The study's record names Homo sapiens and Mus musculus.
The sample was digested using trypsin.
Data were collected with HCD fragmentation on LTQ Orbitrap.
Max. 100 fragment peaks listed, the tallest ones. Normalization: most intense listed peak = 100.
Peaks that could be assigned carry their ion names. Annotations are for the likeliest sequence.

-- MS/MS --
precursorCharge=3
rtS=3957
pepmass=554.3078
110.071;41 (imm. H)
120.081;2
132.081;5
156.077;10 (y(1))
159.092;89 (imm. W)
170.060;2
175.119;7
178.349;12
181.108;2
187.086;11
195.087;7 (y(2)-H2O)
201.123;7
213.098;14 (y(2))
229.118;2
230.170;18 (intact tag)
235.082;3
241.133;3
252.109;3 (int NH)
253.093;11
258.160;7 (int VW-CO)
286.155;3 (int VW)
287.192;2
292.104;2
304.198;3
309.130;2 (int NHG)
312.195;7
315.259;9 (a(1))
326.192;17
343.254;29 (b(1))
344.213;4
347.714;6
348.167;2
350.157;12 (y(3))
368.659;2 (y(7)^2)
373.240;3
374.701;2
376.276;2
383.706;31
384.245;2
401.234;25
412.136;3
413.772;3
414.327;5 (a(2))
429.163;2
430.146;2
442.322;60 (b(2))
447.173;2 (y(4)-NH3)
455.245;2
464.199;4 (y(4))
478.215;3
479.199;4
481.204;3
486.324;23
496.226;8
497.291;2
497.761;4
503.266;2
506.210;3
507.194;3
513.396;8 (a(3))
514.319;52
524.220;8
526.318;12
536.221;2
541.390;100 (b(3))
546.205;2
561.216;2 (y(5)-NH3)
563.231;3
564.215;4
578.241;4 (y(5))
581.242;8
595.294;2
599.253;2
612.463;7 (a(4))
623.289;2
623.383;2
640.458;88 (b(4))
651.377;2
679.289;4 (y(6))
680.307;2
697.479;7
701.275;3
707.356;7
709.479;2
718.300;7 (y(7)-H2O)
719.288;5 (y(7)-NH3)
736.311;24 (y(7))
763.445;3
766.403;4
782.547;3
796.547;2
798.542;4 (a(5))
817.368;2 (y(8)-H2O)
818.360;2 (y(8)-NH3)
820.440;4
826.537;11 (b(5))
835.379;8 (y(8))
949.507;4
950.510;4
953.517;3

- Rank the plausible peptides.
  [TMT6plex]-IVVVWVGTNNHGH, 99%

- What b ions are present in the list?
  b1, b2, b3, b4 and b5.

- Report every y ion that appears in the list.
  y1, y2, y3, y4, y5, y6, y7 and y8.

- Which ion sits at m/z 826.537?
  The ion at m/z 826.537 is b(5), corresponding to the first 5 residues (IVVVW), charge 1+.

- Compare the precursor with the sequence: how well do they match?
  With a calculated m/z of 554.3089, the error comes to -2.0 ppm.